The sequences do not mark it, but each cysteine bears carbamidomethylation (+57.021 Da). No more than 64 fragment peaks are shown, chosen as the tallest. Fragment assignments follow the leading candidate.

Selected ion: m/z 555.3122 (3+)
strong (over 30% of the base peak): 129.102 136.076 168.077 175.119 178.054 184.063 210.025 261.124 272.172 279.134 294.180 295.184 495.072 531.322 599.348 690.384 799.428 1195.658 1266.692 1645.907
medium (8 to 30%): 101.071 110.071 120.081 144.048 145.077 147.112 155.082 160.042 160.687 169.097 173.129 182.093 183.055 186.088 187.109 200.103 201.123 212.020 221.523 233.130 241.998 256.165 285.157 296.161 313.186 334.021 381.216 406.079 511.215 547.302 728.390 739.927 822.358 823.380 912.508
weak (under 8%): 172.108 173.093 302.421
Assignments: [(175.119, "y1"), (531.322, "y5"), (1195.658, "y11"), (1266.692, "y12"), (690.384, "y13(2+)"), (739.927, "y14(2+)"), (186.088, "b2"), (285.157, "b3"), (168.077, "b2-H2O"), (381.216, "b4-NH3"), (101.071, "a1"), (256.165, "int. AAL")]
Candidate: QGVLAPQARPDTAALR
Match probability: 90%
Modified residues: none; Elemental formula: C71H122N24O22; Theoretical neutral mass: 1662.9166 Da; Precursor error: -1.1 ppm; Matched intensity: 25%; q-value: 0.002; Order taken from the database: Q1-G2, P6-D11, T12-L15

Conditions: Peptides were produced with trypsin as the protease. The spectra were recorded on Orbitrap Fusion. Fragment peaks have been charge-reduced to 1+ wherever their charge could be determined.